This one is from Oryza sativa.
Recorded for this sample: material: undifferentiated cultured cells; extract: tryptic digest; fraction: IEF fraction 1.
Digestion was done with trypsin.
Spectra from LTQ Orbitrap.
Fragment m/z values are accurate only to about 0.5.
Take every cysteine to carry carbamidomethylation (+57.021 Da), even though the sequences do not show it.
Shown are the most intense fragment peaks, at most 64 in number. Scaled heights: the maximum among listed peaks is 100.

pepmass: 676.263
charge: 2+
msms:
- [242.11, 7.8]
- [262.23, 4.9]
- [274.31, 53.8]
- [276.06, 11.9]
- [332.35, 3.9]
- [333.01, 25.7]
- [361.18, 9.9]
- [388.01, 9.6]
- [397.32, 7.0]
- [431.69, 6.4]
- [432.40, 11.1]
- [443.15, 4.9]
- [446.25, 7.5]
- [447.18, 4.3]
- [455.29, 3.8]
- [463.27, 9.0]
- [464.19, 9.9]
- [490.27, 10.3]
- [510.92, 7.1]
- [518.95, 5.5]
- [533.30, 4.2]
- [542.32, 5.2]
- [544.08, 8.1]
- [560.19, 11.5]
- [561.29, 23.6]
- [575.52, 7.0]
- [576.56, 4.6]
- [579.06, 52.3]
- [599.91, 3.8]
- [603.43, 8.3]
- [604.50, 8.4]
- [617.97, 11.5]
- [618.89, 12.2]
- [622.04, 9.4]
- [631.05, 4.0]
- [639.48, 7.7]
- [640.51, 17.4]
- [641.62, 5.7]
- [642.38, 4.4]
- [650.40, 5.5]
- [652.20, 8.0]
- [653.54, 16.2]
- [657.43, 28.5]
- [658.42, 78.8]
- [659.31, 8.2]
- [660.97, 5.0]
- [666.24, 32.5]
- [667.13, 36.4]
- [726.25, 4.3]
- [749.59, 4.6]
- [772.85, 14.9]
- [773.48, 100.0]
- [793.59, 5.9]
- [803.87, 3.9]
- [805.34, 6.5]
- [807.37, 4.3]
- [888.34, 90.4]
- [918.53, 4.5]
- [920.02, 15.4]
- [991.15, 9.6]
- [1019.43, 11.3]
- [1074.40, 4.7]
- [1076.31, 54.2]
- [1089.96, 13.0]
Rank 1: DCGMDPDEAVSR
Match probability: 99%
PTMs: only the fixed ones
Molecular formula: C51H82N16O23S2
Monoisotopic mass: 1350.5180 Da
Matched intensity: 49%
Bond coverage: 9 of 11
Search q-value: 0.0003
Neutral mass: 1350.511 Da
Fragment annotation: [(262.23, "y2"), (276.06, "b2"), (333.01, "b3"), (361.18, "y3"), (432.40, "y4"), (446.25, "b4-H2O"), (464.19, "b4"), (561.29, "y5"), (579.06, "b5"), (618.89, "y11++"), (667.13, "precursor-H2O++"), (773.48, "y7"), (888.34, "y8"), (920.02, "b8"), (991.15, "b9"), (1019.43, "y9"), (1076.31, "y10")]